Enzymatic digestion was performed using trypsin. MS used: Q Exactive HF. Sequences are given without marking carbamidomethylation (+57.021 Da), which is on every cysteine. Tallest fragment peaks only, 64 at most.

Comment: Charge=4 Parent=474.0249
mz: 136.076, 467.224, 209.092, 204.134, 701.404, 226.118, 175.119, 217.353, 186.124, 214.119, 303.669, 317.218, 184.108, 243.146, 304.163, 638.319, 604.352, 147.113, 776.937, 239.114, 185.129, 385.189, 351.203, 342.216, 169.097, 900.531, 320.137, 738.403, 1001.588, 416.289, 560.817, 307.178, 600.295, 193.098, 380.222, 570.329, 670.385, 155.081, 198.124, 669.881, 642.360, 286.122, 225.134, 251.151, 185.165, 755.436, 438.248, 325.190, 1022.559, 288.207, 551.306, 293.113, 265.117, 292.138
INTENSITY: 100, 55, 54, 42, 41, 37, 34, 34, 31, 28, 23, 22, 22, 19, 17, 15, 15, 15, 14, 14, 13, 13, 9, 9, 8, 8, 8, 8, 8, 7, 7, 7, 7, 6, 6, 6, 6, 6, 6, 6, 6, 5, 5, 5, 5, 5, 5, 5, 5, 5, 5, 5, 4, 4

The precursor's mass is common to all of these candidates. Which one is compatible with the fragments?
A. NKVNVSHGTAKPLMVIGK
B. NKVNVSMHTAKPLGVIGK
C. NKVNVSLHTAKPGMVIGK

The answer is C. Looking at matched b and y ions, we get 8 for A, 9 for B and 15 for C.

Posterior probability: 99%
Assignments: y1 = 147.11 | y2-H2O = 186.12 | y2 = 204.13 | b2-H2O = 225.13 | b2-NH3 = 226.12 | b2 = 243.15 | int(PGM) = 286.12 | y3 = 317.22 | b3-NH3 = 325.19 | b3 = 342.22 | y7(2+) = 351.20 | y11(3+) = 380.22 | int(PGMV) = 385.19 | y4 = 416.29 | b4-H2O = 438.25 | y11-H2O(2+) = 560.82 | y6 = 604.35 | b6 = 642.36 | y13(2+) = 669.88 | y13(2+) 13C = 670.39 | y7 = 701.40 | b7-NH3 = 738.40 | b7 = 755.44 | y9 = 900.53 | y10 = 1001.59